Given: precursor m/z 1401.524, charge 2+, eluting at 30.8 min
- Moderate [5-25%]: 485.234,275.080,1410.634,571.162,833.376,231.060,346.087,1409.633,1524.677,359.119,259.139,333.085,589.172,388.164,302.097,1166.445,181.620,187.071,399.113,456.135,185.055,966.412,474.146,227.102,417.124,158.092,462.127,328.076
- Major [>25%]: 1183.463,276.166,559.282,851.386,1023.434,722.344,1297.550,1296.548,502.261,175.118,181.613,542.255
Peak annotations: 175.118 = y1, 276.166 = y2, 502.261 = y4, 559.282 = y5, 722.344 = y6, 851.386 = y7, 966.412 = y8, 1023.434 = y9, 1183.463 = y10, 1296.548 = y11, 1409.633 = y12, 231.060 = b2, 346.087 = b3, 589.172 = b6, 158.092 = y1-NH3, 259.139 = y2-NH3, 485.234 = y4-NH3, 542.255 = y5-NH3, 833.376 = y7-H2O, 1166.445 = y10-NH3, 328.076 = b3-H2O, 571.162 = b6-H2O, 187.071 = GE internal, 227.102 = PE internal, 275.080 = NC[+57.0215] internal, 302.097 = GED internal, 333.085 = C[+57.0215]GD internal, 359.119 = DGGE internal, 388.164 = C[+57.0215]NL internal, 417.124 = GEDD internal, 462.127 = C[+57.0215]GDE internal, 1297.550 = y11 13C, 1410.634 = y12 13C
Top hit: DDDGGEDDDANC[+57.0215]NLIC[+57.0215]GDEYGPETR
Certainty: 0.99
Theoretical neutral mass: 2801.0301 Da | Matched intensity: 90% | Backbone bonds with an ion: 14 of 24 | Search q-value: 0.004 | Protein: ATP-dependent RNA helicase A (DHX9, Q08211) | Location: 597-621 | Organism: Homo sapiens | Precursor neutral mass: 2801.033 Da | Residues whose order the peaks leave open: G4-E6, D7-N13, P22-E23

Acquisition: Organism of origin: Homo sapiens. The sample: strain: RPE1; material: cells; tmt mix: wild type and Cdh1 mutant, barasertib and untreated. Protease used: trypsin. Acquisition details: instrument Orbitrap Eclipse, fragmentation HCD.